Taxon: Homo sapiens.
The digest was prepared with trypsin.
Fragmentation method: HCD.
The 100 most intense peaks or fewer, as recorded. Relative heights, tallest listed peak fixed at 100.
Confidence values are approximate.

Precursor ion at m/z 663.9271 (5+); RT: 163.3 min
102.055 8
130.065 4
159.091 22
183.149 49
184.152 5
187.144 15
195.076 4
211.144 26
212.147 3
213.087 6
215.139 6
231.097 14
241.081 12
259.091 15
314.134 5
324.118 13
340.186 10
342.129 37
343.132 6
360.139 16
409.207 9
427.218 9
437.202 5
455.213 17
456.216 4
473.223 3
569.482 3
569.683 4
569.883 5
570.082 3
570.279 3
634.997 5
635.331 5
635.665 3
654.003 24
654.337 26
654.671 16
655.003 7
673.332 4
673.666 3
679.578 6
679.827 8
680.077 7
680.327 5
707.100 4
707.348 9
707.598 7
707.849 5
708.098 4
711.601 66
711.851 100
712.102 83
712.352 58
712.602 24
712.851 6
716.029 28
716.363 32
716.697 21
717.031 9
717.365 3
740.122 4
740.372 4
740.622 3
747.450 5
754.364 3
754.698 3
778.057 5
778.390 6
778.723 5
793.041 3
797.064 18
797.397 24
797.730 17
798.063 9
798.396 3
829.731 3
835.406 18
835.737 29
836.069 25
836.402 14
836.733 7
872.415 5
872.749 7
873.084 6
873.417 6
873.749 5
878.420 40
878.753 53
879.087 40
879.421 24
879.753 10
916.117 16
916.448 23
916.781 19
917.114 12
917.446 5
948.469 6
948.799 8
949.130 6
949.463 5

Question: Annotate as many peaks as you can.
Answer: y6 (747.450), y17^3 (634.997), y18^3 (654.003), y19^3 (716.029), y20^3 (778.057), y21^3 (797.064), y22^3 (835.406), y23^3 (878.420), y24^3 (916.117), y25^3 (948.469), b2 (259.091), b3 (360.139), b4 (473.223), b5 (570.279), b2-H2O (241.081), b3-H2O (342.129), b4-H2O (455.213), a1 (102.055), a2 (231.097), internal-PLE (340.186), W immonium (159.091), b3-H2O iso1 (343.132), b4-H2O iso1 (456.216), y17^3 iso1 (635.331), y17^3 iso2 (635.665), y18^3 iso1 (654.337), y18^3 iso2 (654.671), y18^3 iso3 (655.003), y19^3 iso1 (716.363), y19^3 iso2 (716.697), y19^3 iso3 (717.031), y20^3 iso1 (778.390), y20^3 iso2 (778.723), y21^3 iso1 (797.397), y21^3 iso2 (797.730), y21^3 iso3 (798.063), y22^3 iso1 (835.737), y22^3 iso2 (836.069), y22^3 iso3 (836.402), y23^3 iso1 (878.753), y23^3 iso2 (879.087), y23^3 iso3 (879.421), y24^3 iso1 (916.448), y24^3 iso2 (916.781), y24^3 iso3 (917.114), y25^3 iso1 (948.799), y25^3 iso2 (949.130), y25^3 iso3 (949.463)

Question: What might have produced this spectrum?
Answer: EETLPLEDGWWGPGTRSAAREDDSIRPFK (very high, 99%)

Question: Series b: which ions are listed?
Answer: b2, b3, b4 and b5.

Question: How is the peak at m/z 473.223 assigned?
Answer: The ion b4 accounts for m/z 473.223: the first 4 residues (EETL), charge 1+.